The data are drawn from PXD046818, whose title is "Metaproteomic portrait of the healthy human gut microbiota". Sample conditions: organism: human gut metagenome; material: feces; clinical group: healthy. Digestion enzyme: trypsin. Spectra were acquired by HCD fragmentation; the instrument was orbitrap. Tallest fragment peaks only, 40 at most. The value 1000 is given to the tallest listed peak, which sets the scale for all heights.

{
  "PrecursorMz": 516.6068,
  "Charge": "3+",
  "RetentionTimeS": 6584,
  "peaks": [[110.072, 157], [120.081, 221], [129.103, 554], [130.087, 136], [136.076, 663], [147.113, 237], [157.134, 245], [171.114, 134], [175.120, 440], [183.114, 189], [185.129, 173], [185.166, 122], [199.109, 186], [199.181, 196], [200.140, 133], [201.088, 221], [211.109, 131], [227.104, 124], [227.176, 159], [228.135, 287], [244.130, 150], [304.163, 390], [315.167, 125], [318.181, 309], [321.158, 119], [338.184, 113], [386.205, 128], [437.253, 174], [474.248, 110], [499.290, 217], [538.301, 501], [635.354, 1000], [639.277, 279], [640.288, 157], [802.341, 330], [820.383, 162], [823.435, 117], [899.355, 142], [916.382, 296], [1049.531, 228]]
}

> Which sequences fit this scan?
1) LADKAPESTPTVYR, very strong, 99%

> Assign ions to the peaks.
136.076 Y immonium, 157.134 a2, 171.114 int. TP-CO, 175.120 y1, 185.129 b2, 199.109 int. TP, 200.140 int. KA, 227.104 int. PE, 244.130 int. DK, 315.167 int. ADK, 318.181 y5(2+), 321.158 y2-NH3, 338.184 y2, 386.205 int. ADKA, 437.253 y3, 499.290 b5, 538.301 y4, 635.354 y5, 823.435 y7, 1049.531 y9

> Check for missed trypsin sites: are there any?
1, on the C-terminal side of K4.

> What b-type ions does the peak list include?
b2 and b5.

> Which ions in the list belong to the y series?
y1, y2, y3, y4, y5, y7 and y9.

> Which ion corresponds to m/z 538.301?
At m/z 538.301: y4, corresponding to the last 4 residues (TVYR), charge 1+.